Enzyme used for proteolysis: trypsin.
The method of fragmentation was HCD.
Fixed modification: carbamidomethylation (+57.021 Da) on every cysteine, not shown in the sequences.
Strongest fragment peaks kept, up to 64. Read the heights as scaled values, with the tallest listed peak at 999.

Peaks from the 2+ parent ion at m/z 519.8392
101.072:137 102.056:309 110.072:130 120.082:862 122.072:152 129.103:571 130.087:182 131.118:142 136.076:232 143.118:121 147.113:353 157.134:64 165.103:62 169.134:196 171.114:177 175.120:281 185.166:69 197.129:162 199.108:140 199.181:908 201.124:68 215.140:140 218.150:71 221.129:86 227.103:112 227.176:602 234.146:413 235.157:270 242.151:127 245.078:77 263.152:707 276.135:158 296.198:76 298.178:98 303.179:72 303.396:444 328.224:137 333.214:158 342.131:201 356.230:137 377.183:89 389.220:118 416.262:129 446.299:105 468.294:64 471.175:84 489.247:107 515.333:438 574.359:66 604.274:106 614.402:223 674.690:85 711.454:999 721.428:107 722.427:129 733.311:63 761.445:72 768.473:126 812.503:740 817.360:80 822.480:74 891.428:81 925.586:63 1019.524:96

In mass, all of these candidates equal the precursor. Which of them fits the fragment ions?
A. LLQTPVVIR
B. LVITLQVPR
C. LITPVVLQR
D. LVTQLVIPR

C; LITPVVLQR. Number of matched b and y ions: 4 for A, 2 for B, 11 for C and 2 for D.

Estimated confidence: 99%
Labelled peaks: 711.45 [y(6)], 199.18 [a(2)], 812.50 [y(7)], 227.18 [b(2)], 515.33 [y(4)], 175.12 [y(1)], 614.40 [y(5)], 101.07 [Imm-Q], 328.22 [b(3)], 356.23 [y(6)^2], 416.26 [y(3)], 298.18 [int. TPV], 296.20 [int. PVV], 303.18 [y(2)], 925.59 [y(8)]